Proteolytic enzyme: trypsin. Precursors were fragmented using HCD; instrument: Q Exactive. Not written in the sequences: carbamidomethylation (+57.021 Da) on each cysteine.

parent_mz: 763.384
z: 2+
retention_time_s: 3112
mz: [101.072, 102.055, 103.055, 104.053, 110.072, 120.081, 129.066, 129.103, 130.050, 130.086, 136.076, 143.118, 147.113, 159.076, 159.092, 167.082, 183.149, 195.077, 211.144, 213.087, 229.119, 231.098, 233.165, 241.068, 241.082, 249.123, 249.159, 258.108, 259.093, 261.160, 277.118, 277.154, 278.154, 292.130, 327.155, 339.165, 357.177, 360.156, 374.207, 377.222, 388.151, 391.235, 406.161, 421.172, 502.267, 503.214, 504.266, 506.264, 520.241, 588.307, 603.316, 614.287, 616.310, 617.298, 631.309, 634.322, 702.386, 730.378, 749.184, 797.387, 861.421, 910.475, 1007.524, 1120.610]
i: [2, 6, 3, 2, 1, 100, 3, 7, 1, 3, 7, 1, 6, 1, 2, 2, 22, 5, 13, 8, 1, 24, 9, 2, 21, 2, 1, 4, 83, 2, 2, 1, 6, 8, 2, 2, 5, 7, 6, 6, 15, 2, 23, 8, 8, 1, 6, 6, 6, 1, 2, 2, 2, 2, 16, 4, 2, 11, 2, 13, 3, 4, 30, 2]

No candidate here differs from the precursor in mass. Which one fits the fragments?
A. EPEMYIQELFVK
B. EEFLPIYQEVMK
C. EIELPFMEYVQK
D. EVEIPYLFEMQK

EEFLPIYQEVMK, choice B. b and y ions with a match: 1 for A, 12 for B, 2 for C and 2 for D.

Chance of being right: 0.99
Matched peaks: y1 147.113, y2 278.154, y3 377.222, y4 506.264, y5 634.322, y6 797.387, y7 910.475, y8 1007.524, y8^2 504.266, y9 1120.610, b2 259.093, b3 406.161, y1-18 129.103, y1-17 130.086, y5-17 617.298, b2-18 241.082, b3-18 388.151, a1 102.055, a2 231.098, LP-28 internal 183.149, LP internal 211.144, EV internal 229.119, FL-28 internal 233.165, EF-28 internal 249.123, IY-28 internal 249.159, QE internal 258.108, FL internal 261.160, EF internal 277.118, IY internal 277.154, YQ internal 292.130, QEV-18 internal 339.165, QEV internal 357.177, PIY internal 374.207, YQE internal 421.172, PIYQ internal 502.267, YQEV internal 520.241, PIYQE internal 631.309, PIYQEV internal 730.378, immonium Q 101.072, immonium M 104.053, immonium F 120.081, immonium Y 136.076